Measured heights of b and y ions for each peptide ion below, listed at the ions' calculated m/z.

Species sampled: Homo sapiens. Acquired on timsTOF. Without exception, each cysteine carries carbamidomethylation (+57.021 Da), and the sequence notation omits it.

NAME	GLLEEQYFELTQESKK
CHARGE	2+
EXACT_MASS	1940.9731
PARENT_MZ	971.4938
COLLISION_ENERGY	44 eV
#mz, abundance, label
284.197, 85, b3
542.282, 48, b5
619.341, 29, y5
670.341, 100, b6
720.389, 70, y6
833.404, 73, b7
833.473, 79, y7
962.515, 64, y8
980.472, 91, b8
1109.515, 44, b9
1109.584, 50, y9
1222.599, 48, b10
1272.647, 72, y10
1400.706, 44, y11
1580.748, 60, b13

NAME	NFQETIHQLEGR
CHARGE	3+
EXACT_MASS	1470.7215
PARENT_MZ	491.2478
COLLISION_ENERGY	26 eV
#mz, abundance, label
232.140, 53, y2
361.183, 28, y3
390.177, 57, b3
426.738, 90, y7²⁺
474.267, 79, y4
477.262, 100, y8²⁺
519.220, 31, b4
541.783, 80, y9²⁺
602.326, 66, y5
605.812, 59, y10²⁺
649.312, 81, b11²⁺
679.347, 58, y11²⁺
739.385, 40, y6
852.469, 32, y7
953.516, 37, y8

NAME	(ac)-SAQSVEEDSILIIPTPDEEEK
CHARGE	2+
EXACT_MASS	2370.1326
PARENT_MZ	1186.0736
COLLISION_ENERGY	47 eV
#mz, abundance, label
416.178, 53, b4
515.246, 100, b5
644.289, 76, b6
746.320, 94, y6
773.331, 86, b7
944.421, 44, y8
1088.474, 44, b10
1170.589, 39, y10
1201.558, 82, b11
1283.673, 39, y11
1427.726, 61, b13

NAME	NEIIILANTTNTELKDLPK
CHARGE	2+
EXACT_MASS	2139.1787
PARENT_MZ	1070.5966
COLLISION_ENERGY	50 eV
#mz, abundance, label
244.093, 80, b2
357.177, 61, b3
470.261, 69, b4
583.345, 71, b5
696.429, 58, b6
713.456, 51, y6
842.498, 20, y7
881.509, 32, b8
982.557, 51, b9
1259.684, 32, y11
1373.727, 100, y12
1444.764, 49, y13

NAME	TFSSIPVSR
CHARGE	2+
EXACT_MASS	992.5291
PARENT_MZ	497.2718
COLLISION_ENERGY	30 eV
#mz, abundance, label
249.123, 24, b2
262.151, 13, y2
336.155, 13, b3
361.219, 9, y3
423.187, 11, b4
458.272, 75, y4
536.271, 6, b5
571.356, 10, y5
633.324, 6, b6
658.388, 43, y6
745.420, 100, y7
892.489, 4, y8

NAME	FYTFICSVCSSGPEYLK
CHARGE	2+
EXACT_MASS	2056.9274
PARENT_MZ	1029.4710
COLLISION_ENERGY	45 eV
#mz, abundance, label
412.187, 82, b3
423.260, 68, y3
672.339, 48, b5
706.377, 100, y6
1040.472, 99, y9
1226.572, 66, y11

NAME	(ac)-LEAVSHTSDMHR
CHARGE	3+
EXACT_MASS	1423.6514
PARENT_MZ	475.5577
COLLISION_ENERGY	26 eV
#mz, abundance, label
285.145, 24, b2
312.178, 14, y2
340.174, 19, b6²⁺
356.182, 25, b3
373.666, 30, y6²⁺
442.196, 20, y7²⁺
443.218, 30, y3
455.250, 16, b4
485.712, 79, y8²⁺
535.246, 17, y9²⁺
542.282, 22, b5
557.248, 17, b10²⁺
558.245, 14, y4
570.764, 100, y10²⁺
635.286, 83, y11²⁺
645.277, 67, y5
679.341, 10, b6
746.325, 52, y6
883.384, 13, y7
970.416, 10, y8
982.448, 9, b9
1069.484, 12, y9
1113.488, 18, b10

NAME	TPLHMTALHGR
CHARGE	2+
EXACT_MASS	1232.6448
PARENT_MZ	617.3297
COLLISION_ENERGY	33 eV
#mz, abundance, label
312.192, 80, b3
369.199, 63, y3
482.283, 62, y4
553.320, 100, y5
654.368, 56, y6
681.339, 34, b6
752.376, 37, b7
785.409, 63, y7
922.468, 42, y8
1035.552, 33, y9

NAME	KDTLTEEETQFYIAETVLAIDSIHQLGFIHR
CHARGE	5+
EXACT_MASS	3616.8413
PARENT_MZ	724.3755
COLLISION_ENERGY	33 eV
#mz, abundance, label
244.129, 26, b2
345.177, 22, b3
458.261, 42, b4
504.280, 69, y8²⁺
524.246, 48, b9²⁺
560.822, 67, y9²⁺
629.352, 43, y5
661.852, 60, y11²⁺
718.394, 53, y12²⁺
742.436, 30, y6
743.341, 36, b12²⁺
753.912, 46, y13²⁺
810.454, 100, y14²⁺
817.394, 20, b7
859.989, 17, y15²⁺
910.513, 39, y16²⁺
946.436, 20, b8
975.034, 30, y17²⁺
1010.552, 43, y18²⁺
1047.484, 44, b9
1175.543, 28, b10
1322.696, 51, y11